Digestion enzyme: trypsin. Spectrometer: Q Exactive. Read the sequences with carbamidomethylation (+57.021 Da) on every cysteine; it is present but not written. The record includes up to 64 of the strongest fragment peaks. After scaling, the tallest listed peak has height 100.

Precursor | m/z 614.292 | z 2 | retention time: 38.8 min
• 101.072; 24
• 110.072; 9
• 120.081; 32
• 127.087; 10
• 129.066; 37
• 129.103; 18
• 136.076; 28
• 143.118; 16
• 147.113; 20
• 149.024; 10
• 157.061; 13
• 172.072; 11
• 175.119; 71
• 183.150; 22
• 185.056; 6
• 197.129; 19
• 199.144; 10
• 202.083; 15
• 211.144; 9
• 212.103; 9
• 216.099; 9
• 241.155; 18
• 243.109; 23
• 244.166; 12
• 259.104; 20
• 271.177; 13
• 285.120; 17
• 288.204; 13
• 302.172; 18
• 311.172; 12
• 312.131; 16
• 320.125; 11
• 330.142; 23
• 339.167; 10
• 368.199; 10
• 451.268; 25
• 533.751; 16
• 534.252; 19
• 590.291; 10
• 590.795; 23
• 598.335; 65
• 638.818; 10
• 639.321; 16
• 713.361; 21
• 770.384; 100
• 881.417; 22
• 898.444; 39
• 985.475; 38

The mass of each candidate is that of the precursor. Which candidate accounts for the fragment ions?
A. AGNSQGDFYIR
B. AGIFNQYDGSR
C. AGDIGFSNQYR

(A)

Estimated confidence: 99%
Identified fragments:
- 101.072: a2
- 120.081: imm(F)
- 129.066: b2
- 136.076: imm(Y)
- 172.072: internal GN
- 175.119: y1
- 202.083: internal NS
- 216.099: internal SQ
- 243.109: b3
- 259.104: internal GNS
- 271.177: y2-NH3
- 288.204: y2
- 312.131: b4-H2O
- 320.125: internal GDF
- 330.142: b4
- 451.268: y3
- 598.335: y4
- 713.361: y5
- 770.384: y6
- 881.417: y7-NH3
- 898.444: y7
- 985.475: y8